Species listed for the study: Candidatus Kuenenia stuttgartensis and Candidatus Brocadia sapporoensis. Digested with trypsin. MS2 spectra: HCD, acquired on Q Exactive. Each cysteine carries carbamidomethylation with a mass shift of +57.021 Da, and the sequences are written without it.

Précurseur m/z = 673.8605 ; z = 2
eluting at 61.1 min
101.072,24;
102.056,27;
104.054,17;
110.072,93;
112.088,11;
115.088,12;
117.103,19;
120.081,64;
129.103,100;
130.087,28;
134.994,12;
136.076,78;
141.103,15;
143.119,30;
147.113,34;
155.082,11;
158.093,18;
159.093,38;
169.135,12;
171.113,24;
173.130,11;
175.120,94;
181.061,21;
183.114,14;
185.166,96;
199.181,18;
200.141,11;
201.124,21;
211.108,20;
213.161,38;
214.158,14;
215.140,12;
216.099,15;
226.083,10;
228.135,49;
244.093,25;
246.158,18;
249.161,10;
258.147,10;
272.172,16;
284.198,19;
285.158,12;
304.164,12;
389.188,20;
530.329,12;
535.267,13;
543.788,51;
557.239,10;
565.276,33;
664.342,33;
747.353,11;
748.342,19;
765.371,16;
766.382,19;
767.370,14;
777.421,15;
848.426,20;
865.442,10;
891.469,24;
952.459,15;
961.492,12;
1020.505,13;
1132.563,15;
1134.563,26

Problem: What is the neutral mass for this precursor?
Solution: Mass (neutral) 1345.706 Da, computed as (m/z − 1.00728) × 2.

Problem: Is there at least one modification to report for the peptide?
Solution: None to report.

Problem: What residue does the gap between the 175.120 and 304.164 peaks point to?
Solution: The separation is 129.044, consistent with glutamate (E) at residue mass 129.043.

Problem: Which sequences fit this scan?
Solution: VLNENLVFNER
How sure: very strong
Alternative assignments: n/a

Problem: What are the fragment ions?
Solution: 102.056 = imm. E | 112.088 = imm. R-NH3 | 120.081 = imm. F | 158.093 = y1-NH3 | 175.120 = y1 | 185.166 = a2 | 213.161 = b2 | 304.164 = y2 | 565.276 = y4 | 664.342 = y5 | 777.421 = y6 | 891.469 = y7 | 1020.505 = y8 | 1134.563 = y9

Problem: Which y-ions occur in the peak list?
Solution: y1, y2, y4, y5, y6, y7, y8 and y9.

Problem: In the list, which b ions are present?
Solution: b2.

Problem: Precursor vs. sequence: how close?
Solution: Error +5.5 ppm vs. calculated m/z 673.8568.

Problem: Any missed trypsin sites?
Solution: Zero missed sites.